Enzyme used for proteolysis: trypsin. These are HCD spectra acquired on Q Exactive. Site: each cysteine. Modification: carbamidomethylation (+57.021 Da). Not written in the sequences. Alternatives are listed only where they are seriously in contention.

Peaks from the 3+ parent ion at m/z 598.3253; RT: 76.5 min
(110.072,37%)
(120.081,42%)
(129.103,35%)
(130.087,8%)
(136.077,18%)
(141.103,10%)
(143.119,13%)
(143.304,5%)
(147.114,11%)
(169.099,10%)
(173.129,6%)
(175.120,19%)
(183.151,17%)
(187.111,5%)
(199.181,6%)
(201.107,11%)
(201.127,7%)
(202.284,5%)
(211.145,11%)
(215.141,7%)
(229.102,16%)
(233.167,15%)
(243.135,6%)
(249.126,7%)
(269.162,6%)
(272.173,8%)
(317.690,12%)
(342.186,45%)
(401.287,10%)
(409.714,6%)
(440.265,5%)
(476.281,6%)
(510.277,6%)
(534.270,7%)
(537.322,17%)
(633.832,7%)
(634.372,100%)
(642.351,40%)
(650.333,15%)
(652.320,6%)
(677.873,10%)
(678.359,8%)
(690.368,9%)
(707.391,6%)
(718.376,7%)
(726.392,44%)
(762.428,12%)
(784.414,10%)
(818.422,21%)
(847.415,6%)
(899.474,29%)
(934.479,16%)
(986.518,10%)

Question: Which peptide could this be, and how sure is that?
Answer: MPLPAPSLSHQPPPAPR
Confidence: 99%

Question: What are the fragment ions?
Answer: {"y6": 634.372, "b3": 342.186, "y14++": 726.392, "y12++": 642.351, "Imm-H": 110.072, "y1": 175.120, "y5": 537.322, "internal-PL-CO": 183.151, "b2": 229.102, "internal-PSLSHQ": 650.333, "y6++": 317.690, "y7": 762.428, "a2": 201.107, "internal-PL": 211.145, "internal-PA": 169.099, "internal-PA-CO": 141.103, "y9": 986.518, "y13++": 677.873, "y2": 272.173, "y12-NH3++": 633.832, "y5++": 269.162, "b5": 510.277, "y4": 440.265}